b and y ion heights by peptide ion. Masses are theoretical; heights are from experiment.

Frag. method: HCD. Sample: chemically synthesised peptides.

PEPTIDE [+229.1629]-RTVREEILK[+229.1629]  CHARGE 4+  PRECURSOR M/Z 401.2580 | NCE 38
193.639; 0.050 [b1++]
244.163; 0.020 [b2++]
291.182; 0.090 [b5+++]
334.196; 0.340 [b6+++]
371.748; 0.040 [b4++]
371.891; 0.050 [b7+++]
376.276; 1.000 [y1]
406.254; 0.030 [y8+++]
409.585; 0.030 [b8+++]
436.269; 0.060 [b5++]
489.360; 0.590 [y2]
500.790; 0.310 [b6++]
557.333; 0.090 [b7++]
558.353; 0.050 [y7++]
602.444; 0.080 [y3]
608.877; 0.050 [y8++]
613.875; 0.090 [b8++]
731.486; 0.030 [y4]

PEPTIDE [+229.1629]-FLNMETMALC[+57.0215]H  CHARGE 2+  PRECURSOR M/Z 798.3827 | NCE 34
156.077; 1.000 [y1]
316.107; 0.700 [y2]
377.239; 0.120 [b1]
429.191; 0.180 [y3]
490.323; 0.120 [b2]
500.229; 0.130 [y4]
604.366; 0.180 [b3]
631.269; 0.040 [y5]
732.317; 0.040 [y6]
735.406; 0.160 [b4]
864.449; 0.320 [b5]
965.496; 0.440 [b6]
1096.537; 0.360 [b7]
1167.574; 0.700 [b8]
1219.527; 0.020 [y10]
1280.658; 0.310 [b9]
1440.689; 0.120 [b10]

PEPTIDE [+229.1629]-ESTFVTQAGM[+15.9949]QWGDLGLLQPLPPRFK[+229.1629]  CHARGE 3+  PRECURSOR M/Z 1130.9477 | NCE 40
359.213; 0.320 [b1]
376.276; 0.460 [y1]
437.279; 0.220 [y5++]
446.245; 0.240 [b2]
523.344; 0.140 [y2]
542.347; 0.160 [y7++]
547.292; 0.590 [b3]
694.361; 0.920 [b4]
793.429; 0.900 [b5]
804.514; 0.070 [y12++]
873.551; 0.620 [y5]
894.477; 0.410 [b6]
1022.536; 0.370 [b7]
1083.688; 1.000 [y7]
1093.573; 0.310 [b8]
1150.594; 0.250 [b9]
1211.746; 0.320 [y8]
1324.830; 0.170 [y9]
1494.936; 0.160 [y11]

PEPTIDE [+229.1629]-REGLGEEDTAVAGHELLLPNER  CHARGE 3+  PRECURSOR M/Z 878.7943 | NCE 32
175.119; 0.400 [y1]
515.257; 1.000 [y4]
558.280; 0.800 [b8++]
560.809; 0.400 [y9++]
589.320; 0.200 [y10++]
608.804; 0.400 [b9++]
624.838; 0.200 [y11++]
628.341; 0.600 [y5]
644.323; 1.000 [b10++]
693.857; 0.800 [b11++]
729.375; 0.600 [b12++]
741.425; 0.600 [y6]
757.886; 0.400 [b13++]
826.416; 0.600 [b14++]
854.509; 0.800 [y7]
890.937; 1.000 [b15++]
947.479; 0.600 [b16++]
983.552; 0.800 [y8]
1004.021; 0.400 [b17++]
1115.553; 0.200 [b8]
1120.611; 0.200 [y9]
1177.632; 0.400 [y10]
1248.670; 0.400 [y11]